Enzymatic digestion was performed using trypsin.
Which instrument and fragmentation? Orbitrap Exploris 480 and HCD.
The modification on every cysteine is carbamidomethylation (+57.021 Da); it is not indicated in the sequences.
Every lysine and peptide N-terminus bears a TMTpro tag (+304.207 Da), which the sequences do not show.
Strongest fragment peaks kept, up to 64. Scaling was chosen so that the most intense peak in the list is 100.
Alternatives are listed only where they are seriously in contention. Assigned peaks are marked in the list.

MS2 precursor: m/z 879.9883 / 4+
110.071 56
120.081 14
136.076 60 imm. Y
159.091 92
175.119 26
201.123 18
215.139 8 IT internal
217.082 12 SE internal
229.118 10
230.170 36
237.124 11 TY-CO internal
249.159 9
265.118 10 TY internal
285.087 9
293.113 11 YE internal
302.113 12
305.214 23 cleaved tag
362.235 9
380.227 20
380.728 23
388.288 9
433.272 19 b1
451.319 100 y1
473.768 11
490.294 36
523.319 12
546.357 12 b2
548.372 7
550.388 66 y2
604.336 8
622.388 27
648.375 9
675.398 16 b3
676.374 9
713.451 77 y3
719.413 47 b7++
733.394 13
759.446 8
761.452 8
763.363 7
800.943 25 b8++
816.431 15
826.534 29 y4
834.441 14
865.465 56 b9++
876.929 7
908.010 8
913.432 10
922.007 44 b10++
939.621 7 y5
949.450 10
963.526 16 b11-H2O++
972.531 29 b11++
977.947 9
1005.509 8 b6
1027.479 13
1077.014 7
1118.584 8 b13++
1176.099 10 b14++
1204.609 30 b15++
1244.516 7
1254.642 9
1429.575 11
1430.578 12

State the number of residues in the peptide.
It contains 22 residues.

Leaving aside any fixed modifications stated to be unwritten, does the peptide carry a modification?
None.

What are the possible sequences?
QLENSEKYEITYEDGVAILYVK (firm)

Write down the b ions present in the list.
b1, b2, b3, b6, b7, b8, b9, b10, b11, b13, b14 and b15.

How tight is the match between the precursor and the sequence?
The error is +0.6 ppm relative to the theoretical m/z of 879.9878.